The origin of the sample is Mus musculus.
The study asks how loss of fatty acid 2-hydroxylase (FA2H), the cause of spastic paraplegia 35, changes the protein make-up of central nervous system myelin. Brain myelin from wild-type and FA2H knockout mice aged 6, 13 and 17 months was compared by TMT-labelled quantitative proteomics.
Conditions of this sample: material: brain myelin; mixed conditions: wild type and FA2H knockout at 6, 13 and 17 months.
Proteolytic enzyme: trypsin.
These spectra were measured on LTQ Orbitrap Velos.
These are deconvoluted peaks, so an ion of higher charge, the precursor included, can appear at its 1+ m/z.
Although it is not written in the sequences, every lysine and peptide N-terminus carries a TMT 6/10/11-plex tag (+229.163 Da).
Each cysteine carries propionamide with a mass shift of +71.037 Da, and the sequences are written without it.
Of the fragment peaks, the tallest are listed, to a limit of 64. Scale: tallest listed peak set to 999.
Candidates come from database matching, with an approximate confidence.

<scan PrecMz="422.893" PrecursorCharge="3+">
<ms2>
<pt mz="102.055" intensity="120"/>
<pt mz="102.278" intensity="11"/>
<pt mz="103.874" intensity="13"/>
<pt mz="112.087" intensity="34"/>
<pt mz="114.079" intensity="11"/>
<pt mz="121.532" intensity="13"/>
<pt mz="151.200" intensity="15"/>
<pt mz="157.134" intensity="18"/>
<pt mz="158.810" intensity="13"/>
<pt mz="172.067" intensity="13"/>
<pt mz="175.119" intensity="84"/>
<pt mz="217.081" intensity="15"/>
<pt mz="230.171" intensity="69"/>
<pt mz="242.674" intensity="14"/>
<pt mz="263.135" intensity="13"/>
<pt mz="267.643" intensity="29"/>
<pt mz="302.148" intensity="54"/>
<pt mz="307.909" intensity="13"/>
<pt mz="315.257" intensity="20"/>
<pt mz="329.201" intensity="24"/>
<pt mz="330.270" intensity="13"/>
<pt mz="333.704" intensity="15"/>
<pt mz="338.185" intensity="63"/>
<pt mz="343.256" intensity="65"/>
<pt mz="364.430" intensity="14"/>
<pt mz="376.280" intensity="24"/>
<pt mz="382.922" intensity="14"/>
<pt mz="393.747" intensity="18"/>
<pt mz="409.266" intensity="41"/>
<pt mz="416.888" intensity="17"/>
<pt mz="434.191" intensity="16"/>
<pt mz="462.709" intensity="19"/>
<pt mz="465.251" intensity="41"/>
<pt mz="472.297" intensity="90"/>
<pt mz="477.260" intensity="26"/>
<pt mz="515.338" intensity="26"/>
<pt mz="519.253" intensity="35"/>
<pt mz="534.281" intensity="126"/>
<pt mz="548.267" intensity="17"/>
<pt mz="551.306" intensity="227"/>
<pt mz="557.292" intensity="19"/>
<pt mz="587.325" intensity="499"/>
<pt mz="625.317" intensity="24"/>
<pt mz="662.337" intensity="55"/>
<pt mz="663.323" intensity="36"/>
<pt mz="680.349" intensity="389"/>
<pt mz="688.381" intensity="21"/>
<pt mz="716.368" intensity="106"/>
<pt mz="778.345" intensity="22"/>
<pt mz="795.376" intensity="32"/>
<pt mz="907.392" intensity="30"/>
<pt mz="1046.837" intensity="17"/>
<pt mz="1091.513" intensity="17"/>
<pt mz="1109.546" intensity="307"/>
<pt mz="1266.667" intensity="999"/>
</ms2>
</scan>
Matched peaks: 175.119 y1 +R, 338.185 y2 +Y, 551.306 y4 +GR, 680.349 y5 +E, 795.376 y6 +D, 462.709 y7++ +E, 343.256 b1 +L, 472.297 b2 +E, 587.325 b3 +D, 716.368 b4 +E, 465.251 b6++ +GR, 477.260 y3-NH3, 534.281 y4-NH3, 267.643 y4-NH3++, 662.337 y5-H2O, 663.323 y5-NH3, 778.345 y6-NH3, 907.392 y7-NH3, 315.257 a1, 416.888 prec-H2O+++, 1266.667 prec, 102.055 Imm-E, 112.087 Imm-R-NH3, 230.171 tag ion
Suggested sequence: LEDEGRYR
ID confidence: very strong, 99%
Chemical formula: C51[13C]4H88N15[15N]O18
Calculated mass: 1265.6567 Da
From protein: Hyaluronan and proteoglycan link protein 2 (Hapln2, Q9ESM3)
Taxon: Mus musculus
Order taken from the database: G5-R6